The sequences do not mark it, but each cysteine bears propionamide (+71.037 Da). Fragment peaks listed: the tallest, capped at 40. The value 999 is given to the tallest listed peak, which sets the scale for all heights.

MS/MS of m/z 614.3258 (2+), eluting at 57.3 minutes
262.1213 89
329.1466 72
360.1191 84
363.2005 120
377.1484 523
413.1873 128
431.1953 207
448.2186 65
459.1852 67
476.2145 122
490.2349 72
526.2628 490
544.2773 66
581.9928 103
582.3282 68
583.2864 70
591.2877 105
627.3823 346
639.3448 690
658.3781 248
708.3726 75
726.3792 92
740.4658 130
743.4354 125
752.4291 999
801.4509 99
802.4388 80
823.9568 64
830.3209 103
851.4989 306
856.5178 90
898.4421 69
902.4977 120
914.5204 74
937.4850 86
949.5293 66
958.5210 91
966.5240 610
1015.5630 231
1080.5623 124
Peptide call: FNDVLLYTSR (confidence 99%)
PTMs: none | Chemical formula: C56H86N14O17 | Calculated mass: 1226.6295 Da | Explained intensity: 59% | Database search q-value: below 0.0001 | Taxon: Homo sapiens | Specificity: one end was not made by the enzyme | Stretches of unproven order: T8-R10
Fragment annotation: y_3+ (363.2005); y_4+ (526.2628); y_5+ (639.3448); y_6+ (752.4291); y_7+ (851.4989); y_8+ (966.5240); y_9+ (1080.5623); b_2+ (262.1213); b_3+ (377.1484); b_4+ (476.2145); b_3-NH3+ (360.1191); b_4-NH3+ (459.1852); a_4+ (448.2186); internal NDV (329.1466)

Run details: The sample material stems from Homo sapiens. Sample details: material: cerebral cortex; clinical group: chronic traumatic encephalopathy; extract: sarkosyl-insoluble fraction. The digest was prepared with trypsin. What were the spectra measured on? timsTOF Pro.